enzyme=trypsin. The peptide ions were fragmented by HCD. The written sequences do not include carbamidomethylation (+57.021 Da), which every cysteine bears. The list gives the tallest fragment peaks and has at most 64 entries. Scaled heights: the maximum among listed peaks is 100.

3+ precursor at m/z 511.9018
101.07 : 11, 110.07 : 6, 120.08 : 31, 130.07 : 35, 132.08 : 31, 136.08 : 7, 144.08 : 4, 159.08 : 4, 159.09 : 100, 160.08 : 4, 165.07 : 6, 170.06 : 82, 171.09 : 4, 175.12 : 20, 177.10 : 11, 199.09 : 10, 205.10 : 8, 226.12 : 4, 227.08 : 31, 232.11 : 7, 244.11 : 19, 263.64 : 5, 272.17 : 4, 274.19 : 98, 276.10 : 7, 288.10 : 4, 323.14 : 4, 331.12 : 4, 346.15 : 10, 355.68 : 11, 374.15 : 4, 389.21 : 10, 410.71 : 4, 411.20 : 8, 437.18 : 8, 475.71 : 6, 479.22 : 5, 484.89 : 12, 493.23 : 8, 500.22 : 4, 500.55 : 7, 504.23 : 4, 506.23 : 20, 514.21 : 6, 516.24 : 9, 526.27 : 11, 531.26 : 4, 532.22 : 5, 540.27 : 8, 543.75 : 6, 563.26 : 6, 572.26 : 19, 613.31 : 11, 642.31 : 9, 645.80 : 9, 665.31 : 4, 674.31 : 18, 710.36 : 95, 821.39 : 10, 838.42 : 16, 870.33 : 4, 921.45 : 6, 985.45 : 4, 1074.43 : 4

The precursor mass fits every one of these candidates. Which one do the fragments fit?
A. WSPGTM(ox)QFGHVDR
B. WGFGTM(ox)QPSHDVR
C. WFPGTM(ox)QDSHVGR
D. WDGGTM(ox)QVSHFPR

Candidate B.

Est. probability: 99%
Ion assignments:
mz,ion
101.07,immonium Q
110.07,immonium H
120.08,immonium F
159.08,internal GT
159.09,immonium W
175.12,y1
177.10,internal GF-CO
205.10,internal GF
226.12,internal QP
244.11,b2
263.64,y4++
274.19,y2
276.10,internal M(ox)Q
355.68,y6++
389.21,y3
410.71,y7-H2O++
411.20,y7-NH3++
437.18,internal PSHD
493.23,y8++
506.23,p-NH3+++
526.27,y4
540.27,y10-CH4SO++
543.75,y9++
563.26,y10-H2O++
572.26,y10++
613.31,y5
642.31,y12-CH4SO++
645.80,y11++
665.31,y12-H2O++
674.31,y12++
710.36,y6
821.39,y7-NH3
838.42,y7
921.45,y8-CH4SO
985.45,y8